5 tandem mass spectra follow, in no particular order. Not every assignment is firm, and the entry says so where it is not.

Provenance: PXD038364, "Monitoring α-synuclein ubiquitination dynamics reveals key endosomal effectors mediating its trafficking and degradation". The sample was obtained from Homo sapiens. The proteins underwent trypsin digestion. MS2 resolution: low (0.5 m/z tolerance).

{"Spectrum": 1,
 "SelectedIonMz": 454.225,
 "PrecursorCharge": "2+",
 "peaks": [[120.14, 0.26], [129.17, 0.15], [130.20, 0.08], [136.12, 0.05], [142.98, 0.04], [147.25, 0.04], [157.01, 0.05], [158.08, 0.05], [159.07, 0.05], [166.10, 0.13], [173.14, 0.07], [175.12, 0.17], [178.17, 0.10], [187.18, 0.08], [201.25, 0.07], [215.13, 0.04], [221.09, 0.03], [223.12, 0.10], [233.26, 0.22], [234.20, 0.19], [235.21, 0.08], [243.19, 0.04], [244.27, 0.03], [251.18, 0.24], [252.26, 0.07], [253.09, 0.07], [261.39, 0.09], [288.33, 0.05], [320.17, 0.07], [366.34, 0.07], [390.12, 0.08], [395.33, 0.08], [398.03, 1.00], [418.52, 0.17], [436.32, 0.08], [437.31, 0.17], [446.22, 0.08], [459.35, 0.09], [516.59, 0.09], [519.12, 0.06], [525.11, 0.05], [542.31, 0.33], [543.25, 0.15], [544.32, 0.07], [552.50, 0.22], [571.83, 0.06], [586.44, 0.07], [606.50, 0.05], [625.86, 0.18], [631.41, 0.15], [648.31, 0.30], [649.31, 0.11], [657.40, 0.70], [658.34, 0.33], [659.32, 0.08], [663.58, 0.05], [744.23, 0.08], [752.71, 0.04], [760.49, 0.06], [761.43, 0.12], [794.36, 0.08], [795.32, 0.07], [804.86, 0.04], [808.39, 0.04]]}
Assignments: 175.12 is y1 +R; 395.33 is y3 +GY; 542.31 is y4 +F; 657.40 is y5 +D; 794.36 is y6 +H; 398.03 is y6(2+); 251.18 is b2 +LH; 366.34 is b3 +D; 233.26 is b2-H2O; 223.12 is a2; 120.14 is Imm-F; 136.12 is Imm-Y; 543.25 is y4 13C; 658.34 is y5 13C
Sequences that fit: {"LHDFGYR": 0.80, "another sequence or form": 0.20}

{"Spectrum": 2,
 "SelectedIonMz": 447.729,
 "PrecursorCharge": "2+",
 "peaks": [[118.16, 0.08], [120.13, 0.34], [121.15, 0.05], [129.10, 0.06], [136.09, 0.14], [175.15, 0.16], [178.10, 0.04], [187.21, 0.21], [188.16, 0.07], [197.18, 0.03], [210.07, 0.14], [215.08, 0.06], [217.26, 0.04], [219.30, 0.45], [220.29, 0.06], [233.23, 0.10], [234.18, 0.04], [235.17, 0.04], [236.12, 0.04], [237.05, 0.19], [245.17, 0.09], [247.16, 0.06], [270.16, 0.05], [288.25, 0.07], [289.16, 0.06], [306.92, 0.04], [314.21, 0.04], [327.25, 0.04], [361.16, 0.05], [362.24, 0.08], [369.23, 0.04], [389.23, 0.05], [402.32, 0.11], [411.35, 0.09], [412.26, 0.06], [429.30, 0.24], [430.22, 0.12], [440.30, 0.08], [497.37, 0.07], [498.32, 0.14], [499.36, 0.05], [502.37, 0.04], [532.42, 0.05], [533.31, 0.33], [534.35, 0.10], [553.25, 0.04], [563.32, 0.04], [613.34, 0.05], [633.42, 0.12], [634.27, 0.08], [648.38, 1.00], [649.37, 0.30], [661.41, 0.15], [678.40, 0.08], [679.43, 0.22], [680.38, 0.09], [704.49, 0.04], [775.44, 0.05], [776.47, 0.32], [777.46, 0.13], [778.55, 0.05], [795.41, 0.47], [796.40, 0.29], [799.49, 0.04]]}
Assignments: 175.15 is y1 +R; 289.16 is y2 +N; 402.32 is y3 +L; 533.31 is y4 +M; 648.38 is y5 +D; 795.41 is y6 +F; 247.16 is b2 +VF; 362.24 is b3 +D; 219.30 is a2; 120.13 is Imm-F; 534.35 is y4 13C; 649.37 is y5 13C; 796.40 is y6 13C
Sequences that fit: {"VFDMLNR": 0.90}

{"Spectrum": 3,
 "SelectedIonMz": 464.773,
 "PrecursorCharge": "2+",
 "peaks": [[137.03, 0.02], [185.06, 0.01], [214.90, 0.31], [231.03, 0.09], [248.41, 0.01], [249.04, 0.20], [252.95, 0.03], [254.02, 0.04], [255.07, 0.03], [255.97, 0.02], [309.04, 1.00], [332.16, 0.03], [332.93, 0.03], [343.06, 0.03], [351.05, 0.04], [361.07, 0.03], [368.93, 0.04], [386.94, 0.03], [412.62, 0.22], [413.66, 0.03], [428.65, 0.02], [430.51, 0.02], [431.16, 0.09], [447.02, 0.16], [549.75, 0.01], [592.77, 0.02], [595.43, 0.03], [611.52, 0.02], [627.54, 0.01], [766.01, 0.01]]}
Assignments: no assignments
Sequences that fit: none found

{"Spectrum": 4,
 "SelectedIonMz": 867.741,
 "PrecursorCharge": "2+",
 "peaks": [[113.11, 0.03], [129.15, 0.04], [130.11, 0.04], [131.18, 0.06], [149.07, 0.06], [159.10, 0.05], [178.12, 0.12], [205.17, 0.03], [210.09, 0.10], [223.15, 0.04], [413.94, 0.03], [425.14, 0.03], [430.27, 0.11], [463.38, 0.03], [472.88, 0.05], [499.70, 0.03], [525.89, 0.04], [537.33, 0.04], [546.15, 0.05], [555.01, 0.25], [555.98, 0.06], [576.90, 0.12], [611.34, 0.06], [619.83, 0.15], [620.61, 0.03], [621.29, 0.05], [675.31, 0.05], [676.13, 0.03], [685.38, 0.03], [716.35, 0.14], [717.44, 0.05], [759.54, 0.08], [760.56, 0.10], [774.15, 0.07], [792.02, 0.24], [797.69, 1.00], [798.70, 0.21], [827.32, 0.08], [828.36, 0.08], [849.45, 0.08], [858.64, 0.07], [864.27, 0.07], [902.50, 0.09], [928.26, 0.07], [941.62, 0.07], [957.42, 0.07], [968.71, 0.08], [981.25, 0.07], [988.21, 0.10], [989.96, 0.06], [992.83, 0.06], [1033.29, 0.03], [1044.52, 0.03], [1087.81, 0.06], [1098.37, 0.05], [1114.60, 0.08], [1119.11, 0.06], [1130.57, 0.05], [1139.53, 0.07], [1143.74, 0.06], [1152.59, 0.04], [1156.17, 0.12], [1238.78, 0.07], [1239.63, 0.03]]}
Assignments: no assignments
Sequences that fit: unidentified

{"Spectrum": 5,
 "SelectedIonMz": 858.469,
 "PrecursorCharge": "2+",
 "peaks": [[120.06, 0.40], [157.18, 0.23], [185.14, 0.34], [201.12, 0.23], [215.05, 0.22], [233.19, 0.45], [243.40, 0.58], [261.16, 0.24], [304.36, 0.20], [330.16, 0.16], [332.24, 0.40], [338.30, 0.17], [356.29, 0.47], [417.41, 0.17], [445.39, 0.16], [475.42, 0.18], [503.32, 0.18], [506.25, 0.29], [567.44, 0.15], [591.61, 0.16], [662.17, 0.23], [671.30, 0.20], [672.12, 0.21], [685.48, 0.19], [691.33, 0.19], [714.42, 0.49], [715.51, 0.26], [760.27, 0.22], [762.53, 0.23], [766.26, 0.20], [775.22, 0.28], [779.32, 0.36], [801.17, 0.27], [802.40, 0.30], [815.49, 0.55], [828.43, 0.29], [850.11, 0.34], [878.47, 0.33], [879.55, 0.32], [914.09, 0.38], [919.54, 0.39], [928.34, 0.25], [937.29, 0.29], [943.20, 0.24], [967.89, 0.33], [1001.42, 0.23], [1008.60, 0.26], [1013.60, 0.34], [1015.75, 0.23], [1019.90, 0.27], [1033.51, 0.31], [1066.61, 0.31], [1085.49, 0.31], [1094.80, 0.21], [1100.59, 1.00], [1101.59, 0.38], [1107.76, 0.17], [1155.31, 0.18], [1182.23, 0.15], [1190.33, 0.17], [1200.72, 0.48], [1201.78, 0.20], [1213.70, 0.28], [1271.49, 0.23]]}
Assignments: 304.36 is y2 +ER; 417.41 is y3 +L; 714.42 is y6 +PSL; 828.43 is y7 +N; 1013.60 is y9 +NA; 1100.59 is y10 +S; 1213.70 is y11 +L; 356.29 is b3 +ELL; 503.32 is b4 +F; 157.18 is y1-H2O; 672.12 is y12-H2O(2+); 338.30 is b3-H2O; 685.48 is b6-H2O; 215.05 is a2; 475.42 is a4; 120.06 is Imm-F; 715.51 is y6 13C; 1101.59 is y10 13C
Sequences that fit: {"ELLFLSNANPSLLER": 0.98}